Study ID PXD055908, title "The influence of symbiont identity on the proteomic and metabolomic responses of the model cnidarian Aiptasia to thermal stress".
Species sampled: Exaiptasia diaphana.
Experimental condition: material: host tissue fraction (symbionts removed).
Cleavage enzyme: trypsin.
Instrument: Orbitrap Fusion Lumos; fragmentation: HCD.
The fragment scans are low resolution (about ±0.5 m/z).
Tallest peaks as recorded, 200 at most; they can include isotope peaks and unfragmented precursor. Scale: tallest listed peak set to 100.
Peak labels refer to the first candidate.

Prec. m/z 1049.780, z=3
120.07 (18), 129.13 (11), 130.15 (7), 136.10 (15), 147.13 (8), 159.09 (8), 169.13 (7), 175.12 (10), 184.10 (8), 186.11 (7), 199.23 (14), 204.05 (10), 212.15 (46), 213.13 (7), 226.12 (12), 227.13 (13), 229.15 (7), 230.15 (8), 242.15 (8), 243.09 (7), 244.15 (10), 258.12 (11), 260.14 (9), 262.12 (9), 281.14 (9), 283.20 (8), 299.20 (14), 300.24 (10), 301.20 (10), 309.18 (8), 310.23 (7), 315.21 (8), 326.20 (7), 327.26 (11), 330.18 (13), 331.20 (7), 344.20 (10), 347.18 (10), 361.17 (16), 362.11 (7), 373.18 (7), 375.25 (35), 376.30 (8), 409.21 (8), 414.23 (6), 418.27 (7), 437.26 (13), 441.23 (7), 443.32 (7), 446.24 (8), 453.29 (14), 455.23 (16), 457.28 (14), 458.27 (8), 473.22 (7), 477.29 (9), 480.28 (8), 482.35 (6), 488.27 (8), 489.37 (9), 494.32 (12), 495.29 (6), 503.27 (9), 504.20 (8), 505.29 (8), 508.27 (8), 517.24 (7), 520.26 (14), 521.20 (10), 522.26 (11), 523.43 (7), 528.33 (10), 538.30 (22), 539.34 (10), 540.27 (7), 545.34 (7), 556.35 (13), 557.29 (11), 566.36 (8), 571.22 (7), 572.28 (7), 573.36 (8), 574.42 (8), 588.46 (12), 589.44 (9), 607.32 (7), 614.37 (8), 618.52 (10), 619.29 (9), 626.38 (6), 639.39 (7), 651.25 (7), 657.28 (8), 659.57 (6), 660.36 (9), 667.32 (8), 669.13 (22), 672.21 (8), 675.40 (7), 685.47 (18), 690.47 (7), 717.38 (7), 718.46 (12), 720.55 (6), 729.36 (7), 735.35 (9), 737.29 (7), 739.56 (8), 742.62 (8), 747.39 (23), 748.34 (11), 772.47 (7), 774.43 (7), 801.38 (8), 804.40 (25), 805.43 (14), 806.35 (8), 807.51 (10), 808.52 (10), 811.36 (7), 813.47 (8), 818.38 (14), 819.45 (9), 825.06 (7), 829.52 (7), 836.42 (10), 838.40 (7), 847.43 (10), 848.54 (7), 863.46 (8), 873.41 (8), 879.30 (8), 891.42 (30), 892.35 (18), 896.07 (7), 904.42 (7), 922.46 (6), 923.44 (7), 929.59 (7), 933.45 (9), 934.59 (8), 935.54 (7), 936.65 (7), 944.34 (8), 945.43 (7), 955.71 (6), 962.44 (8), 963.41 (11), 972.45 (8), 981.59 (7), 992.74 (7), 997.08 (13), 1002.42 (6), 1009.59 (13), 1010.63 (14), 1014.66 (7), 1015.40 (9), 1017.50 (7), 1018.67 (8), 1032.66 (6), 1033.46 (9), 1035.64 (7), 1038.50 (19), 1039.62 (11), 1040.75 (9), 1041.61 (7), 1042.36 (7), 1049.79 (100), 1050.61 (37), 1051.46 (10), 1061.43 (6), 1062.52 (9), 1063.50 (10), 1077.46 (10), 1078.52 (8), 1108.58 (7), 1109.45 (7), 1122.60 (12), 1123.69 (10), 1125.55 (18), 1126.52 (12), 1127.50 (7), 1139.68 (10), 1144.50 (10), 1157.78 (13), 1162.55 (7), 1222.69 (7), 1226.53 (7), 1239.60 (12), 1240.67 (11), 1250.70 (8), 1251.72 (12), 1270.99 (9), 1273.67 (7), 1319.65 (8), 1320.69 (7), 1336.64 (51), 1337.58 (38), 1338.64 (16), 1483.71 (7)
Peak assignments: 147.13 y1 | 260.14 y2 | 375.25 y3 | 747.39 y6 | 804.40 y7 | 891.42 y8 | 1038.50 y9 | 1125.55 y10 | 1239.60 y11 | 1336.64 y12 | 669.13 y12^2 | 1483.71 y13 | 929.59 y16^2 | 230.15 b2 | 327.26 b3 | 455.23 b4 | 556.35 b5 | 818.38 b7 | 1033.46 b9 | 1162.55 b10 | 129.13 y1-H2O | 729.36 y6-H2O | 873.41 y8-H2O | 212.15 b2-H2O | 309.18 b3-H2O | 437.26 b4-H2O | 538.30 b5-H2O | 801.38 b7-NH3 | 1015.40 b9-H2O | 1144.50 b10-H2O | 299.20 a3 | 120.07 imm. F | 136.10 imm. Y | 376.30 y3+i | 539.34 b5-H2O+i | 748.34 y6+i | 805.43 y7+i | 819.45 b7+i | 892.35 y8+i | 1039.62 y9+i | 1126.52 y10+i | 1240.67 y11+i | 1337.58 y12+i
Candidate peptides: {"[Carbamidomethyl]-DGPQTFDSQEGAPNYFPNSFSGPC[Carbamidomethyl]DDLK": "70%"}
Neutral mass: 3146.318 Da